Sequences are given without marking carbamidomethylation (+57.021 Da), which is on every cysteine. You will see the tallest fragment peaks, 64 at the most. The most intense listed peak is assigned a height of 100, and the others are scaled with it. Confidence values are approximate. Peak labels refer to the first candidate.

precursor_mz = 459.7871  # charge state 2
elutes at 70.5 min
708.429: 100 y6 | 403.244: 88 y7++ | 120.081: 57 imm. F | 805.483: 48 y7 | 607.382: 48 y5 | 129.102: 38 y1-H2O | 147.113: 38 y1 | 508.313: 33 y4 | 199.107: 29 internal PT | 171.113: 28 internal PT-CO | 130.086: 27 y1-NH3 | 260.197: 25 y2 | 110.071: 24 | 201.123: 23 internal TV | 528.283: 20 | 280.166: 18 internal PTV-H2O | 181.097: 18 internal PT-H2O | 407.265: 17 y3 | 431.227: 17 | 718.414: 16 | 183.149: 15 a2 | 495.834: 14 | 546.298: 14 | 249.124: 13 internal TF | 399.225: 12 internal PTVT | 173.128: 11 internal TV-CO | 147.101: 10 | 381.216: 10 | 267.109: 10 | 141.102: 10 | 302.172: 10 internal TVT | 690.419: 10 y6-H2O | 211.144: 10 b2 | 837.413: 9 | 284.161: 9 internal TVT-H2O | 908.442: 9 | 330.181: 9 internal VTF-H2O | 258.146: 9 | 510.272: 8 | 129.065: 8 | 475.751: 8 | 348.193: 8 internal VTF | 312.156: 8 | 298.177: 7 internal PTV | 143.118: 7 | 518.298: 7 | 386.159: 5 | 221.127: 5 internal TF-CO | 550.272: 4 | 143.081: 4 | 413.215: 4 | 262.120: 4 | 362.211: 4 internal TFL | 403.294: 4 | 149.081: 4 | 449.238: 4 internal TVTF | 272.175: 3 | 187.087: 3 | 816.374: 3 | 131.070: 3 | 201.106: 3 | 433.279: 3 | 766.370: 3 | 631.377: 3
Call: IPTVTFLK
Est. probability: 0.99
Molecular formula: C45H75N9O11
Share of listed intensity explained: 74%
Bonds covered: 7 of 7
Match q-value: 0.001
Protein: Thioredoxin (LOC101245904, A0A3Q7F755)
Precursor neutral mass: 917.560 Da

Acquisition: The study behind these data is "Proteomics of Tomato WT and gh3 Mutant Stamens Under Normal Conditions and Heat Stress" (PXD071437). The sample comes from Solanum lycopersicum. Sample conditions: strain: Micro-Tom; material: stamens from 10 mm floral buds. The enzyme used for digestion was trypsin. Note that the instrument was Q Exactive.